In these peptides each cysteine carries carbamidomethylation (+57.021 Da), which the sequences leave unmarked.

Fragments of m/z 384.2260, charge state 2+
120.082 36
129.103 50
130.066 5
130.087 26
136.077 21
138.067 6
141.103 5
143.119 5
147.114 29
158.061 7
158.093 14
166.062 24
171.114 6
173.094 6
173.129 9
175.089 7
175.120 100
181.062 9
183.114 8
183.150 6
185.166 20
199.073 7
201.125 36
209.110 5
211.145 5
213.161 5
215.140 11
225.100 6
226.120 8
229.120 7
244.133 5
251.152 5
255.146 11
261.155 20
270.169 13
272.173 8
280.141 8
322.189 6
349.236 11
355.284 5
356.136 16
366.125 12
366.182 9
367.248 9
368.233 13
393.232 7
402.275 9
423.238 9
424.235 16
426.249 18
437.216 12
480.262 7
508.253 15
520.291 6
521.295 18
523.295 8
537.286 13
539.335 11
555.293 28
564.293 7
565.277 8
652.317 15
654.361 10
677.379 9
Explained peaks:
y1 +K 147.114
y4 +AAI 402.275
y5 +H 539.335
y5²⁺ 270.169
b2 +DL 229.120
b3 +H 366.182
b4 +A 437.216
b5 +A 508.253
y1-H2O 129.103
y1-NH3 130.087
a2 201.125
a5 480.262
Likeliest peptide: DLHAAIK - highly likely
Modified residues: none | Chemical formula: C34H58N10O10 | Calculated mass: 766.4337 Da | Matched intensity: 26% | Backbone bonds with an ion: 5 of 6 | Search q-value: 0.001 | Order not shown by the fragments: D1-L2

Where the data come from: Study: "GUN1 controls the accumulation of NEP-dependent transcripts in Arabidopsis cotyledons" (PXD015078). Origin (species): Arabidopsis thaliana. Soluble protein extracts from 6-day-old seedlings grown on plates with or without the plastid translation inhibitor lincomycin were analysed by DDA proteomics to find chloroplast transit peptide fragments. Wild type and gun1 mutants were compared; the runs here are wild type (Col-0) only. The digesting enzyme was trypsin. Spectrometer: Q Exactive.